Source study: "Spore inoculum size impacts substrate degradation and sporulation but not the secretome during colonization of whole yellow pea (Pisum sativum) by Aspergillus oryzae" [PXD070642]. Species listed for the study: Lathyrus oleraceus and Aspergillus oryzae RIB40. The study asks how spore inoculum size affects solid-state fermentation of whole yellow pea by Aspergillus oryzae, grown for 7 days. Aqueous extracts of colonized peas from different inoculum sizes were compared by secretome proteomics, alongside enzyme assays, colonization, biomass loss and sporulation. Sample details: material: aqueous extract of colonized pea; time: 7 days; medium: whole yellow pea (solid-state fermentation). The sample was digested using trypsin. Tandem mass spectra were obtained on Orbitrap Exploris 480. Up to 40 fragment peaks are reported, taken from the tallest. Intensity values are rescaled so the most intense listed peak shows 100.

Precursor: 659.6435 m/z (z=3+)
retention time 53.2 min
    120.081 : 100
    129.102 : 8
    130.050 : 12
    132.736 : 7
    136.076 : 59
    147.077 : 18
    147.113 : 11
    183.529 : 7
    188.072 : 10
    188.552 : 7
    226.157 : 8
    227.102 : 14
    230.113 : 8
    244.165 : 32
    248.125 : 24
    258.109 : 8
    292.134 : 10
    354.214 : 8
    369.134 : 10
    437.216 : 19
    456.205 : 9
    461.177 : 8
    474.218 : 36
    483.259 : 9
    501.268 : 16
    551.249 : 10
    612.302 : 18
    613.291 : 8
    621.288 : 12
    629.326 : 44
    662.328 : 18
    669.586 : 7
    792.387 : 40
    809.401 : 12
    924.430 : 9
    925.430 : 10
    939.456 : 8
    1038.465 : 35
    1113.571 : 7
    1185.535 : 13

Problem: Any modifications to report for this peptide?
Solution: None to report.

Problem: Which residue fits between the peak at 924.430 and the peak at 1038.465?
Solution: The separation is 114.035, consistent with asparagine (N) at residue mass 114.043.

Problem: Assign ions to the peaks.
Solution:
120.08,immonium F
129.10,y1-18
136.08,immonium Y
147.11,y1
226.16,y2-18
230.11,internal QE-28
244.17,y2
258.11,internal QE
354.21,y3-18
437.22,b4
483.26,y4-18
501.27,y4
612.30,y5-17
629.33,y5
662.33,b6
792.39,y6
809.40,b7
924.43,b8
925.43,b8 13C
939.46,y7
1038.47,b9
1185.54,b10

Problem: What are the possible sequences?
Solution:
1. DALHPQFDNFYQEQPK (very high)